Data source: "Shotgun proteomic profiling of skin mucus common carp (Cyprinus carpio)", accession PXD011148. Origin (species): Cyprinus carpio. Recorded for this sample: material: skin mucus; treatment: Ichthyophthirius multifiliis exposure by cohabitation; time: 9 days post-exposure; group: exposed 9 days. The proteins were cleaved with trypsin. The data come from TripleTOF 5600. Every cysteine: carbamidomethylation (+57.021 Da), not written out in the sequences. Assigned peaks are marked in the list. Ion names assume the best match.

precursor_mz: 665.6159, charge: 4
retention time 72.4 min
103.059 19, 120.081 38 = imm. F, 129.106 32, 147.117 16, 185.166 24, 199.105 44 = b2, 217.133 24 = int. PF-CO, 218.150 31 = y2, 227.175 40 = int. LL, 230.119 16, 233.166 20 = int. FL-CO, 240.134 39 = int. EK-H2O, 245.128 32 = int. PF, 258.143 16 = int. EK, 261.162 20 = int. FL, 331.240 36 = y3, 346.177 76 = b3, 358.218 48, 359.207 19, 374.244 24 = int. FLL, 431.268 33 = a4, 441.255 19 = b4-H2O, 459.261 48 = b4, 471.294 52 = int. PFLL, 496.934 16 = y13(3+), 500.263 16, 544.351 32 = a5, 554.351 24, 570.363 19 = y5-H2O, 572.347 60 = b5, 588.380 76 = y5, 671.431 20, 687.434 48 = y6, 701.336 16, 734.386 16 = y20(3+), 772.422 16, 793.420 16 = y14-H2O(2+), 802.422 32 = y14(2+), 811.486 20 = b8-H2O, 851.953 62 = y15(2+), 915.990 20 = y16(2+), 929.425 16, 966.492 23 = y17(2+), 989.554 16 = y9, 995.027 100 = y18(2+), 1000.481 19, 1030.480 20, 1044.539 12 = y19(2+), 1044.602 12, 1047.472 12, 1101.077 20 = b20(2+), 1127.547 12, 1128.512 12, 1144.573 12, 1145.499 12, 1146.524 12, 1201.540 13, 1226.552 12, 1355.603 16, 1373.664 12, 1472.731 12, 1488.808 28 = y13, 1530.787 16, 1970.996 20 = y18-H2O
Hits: {"TPFLLVGTQVDLRDDSNTVEKLAK": "99%"}
Modified residues: none; Formula: C117H195N31O39; Explained intensity: 72%; Bonds covered: 16 of 23; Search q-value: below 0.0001; Measured neutral mass: 2658.434 Da; Order not shown by the fragments: T1-P2, L12-D15, S16-T18, A23-K24